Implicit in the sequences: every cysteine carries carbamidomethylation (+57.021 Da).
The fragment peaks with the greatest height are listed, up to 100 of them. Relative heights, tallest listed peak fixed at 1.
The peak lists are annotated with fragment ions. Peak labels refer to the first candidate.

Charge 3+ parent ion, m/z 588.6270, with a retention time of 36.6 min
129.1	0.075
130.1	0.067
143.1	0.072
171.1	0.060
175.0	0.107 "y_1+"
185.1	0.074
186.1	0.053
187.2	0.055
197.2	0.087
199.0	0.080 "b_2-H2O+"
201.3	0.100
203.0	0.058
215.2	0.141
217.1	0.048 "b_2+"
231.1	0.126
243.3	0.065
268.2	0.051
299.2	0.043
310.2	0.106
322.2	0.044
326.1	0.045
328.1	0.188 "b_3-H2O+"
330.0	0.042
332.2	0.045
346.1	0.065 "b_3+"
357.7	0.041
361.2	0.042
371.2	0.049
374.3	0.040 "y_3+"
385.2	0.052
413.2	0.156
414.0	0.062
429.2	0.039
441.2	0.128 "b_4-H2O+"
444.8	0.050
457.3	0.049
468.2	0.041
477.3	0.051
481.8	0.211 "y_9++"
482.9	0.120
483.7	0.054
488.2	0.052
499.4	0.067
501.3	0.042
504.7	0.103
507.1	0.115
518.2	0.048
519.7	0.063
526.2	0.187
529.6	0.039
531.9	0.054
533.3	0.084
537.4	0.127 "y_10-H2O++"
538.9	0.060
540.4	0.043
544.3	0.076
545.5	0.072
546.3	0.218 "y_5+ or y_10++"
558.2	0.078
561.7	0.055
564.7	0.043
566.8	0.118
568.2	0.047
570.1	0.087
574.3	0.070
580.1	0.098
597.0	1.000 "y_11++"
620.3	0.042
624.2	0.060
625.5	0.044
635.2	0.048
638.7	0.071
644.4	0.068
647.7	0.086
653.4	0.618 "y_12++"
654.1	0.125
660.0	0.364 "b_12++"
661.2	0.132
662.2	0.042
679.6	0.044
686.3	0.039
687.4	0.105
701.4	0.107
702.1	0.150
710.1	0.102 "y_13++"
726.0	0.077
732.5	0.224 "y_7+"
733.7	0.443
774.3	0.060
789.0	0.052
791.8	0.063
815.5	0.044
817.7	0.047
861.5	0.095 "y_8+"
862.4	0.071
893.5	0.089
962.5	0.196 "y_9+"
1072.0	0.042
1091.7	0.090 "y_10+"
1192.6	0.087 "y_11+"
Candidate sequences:
- ESEIITETEADTAAKR	0.99
Calculated mass: 1762.8585 Da | Precursor mass error: +0.4 ppm | Cleavages seen: 11 of 15 | Stretches of unproven order: E1-S2, A10-T12, A14-K15

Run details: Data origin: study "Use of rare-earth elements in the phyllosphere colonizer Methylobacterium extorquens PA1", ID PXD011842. The origin of the sample is Methylorubrum extorquens PA1. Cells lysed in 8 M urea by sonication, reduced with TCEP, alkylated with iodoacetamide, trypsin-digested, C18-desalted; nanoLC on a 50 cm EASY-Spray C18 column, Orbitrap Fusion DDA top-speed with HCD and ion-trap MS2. Sample conditions: strain: PA1; material: bacterial cells. Peptides were produced with trypsin as the protease. Instrument: Orbitrap Fusion; fragmentation: HCD. The fragment scans are low resolution (about ±0.5 m/z).